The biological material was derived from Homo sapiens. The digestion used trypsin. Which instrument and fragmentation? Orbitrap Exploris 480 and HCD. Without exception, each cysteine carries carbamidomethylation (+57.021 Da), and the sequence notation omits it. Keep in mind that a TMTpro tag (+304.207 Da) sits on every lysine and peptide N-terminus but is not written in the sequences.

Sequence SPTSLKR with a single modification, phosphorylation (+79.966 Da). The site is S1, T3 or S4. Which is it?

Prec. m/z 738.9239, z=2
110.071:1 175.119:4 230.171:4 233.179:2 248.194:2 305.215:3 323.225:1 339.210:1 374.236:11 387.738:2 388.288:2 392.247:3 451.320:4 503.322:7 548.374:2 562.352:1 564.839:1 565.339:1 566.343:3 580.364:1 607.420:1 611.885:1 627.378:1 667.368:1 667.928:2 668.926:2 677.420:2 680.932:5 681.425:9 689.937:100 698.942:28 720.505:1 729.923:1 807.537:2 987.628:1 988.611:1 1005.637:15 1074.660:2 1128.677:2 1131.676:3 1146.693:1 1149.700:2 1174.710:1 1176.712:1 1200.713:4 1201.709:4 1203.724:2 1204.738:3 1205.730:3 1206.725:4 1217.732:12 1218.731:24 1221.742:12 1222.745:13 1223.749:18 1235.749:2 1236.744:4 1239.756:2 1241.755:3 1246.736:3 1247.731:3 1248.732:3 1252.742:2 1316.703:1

So it is S1: S(+79.97)PTSLKR. Evidence: y6 2+ at 503.322 and y6 at 1005.637. Fits S1. Does not fit T3. A modification at S1 accounts for y6 2+ at 503.322, y4 at 807.537 and y6 at 1005.637, whereas one at S4 does not.

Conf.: 0.99
Fragment matches:
m/z 175.119: y1
m/z 305.215: cleaved tag
m/z 503.322: y6 2+
m/z 607.420: y2
m/z 689.937: precursor-H3PO4 2+
m/z 720.505: y3
m/z 729.923: precursor-H2O 2+
m/z 807.537: y4
m/z 987.628: y6-H2O
m/z 988.611: y6-NH3
m/z 1005.637: y6